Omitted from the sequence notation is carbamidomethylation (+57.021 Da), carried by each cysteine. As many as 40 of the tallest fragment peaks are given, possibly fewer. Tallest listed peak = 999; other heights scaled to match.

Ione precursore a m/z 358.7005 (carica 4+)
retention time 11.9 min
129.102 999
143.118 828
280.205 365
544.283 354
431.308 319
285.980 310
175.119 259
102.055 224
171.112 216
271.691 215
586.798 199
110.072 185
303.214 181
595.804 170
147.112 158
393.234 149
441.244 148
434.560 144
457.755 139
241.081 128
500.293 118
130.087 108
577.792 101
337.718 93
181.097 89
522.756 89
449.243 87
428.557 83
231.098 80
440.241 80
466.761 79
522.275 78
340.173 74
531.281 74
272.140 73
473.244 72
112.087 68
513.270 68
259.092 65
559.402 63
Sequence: LKEEEEDKKRK 99%
Theoretical neutral mass: 1430.7729 Da
Precursor error: -0.0 ppm
Intensity explained: 51%
Protein's organism: Homo sapiens
Precursor neutral mass: 1430.773 Da
Order not fixed by the main ion series: none
Assigned peaks: immonium E 102.055; immonium R-NH3 112.087; y(1)-H2O 129.102; y(1)-NH3 130.087; y(1) 147.112; y(4)-NH3++ 271.691; y(4)++ 280.205; y(2) 303.214; y(5)++ 337.718; y(6)-H2O++ 393.234; y(3) 431.308; y(10)+++ 440.241; y(7)-H2O++ 457.755; y(7)++ 466.761; y(8)-H2O++ 522.275; y(8)++ 531.281; y(4) 559.402; y(9)-H2O++ 586.798; y(9)++ 595.804

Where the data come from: Origin (species): Homo sapiens. Sample conditions: material: liver tissue; method: LC-MS/MS, Q Exactive HF. Protease for the digest: trypsin. The fragments were produced by HCD.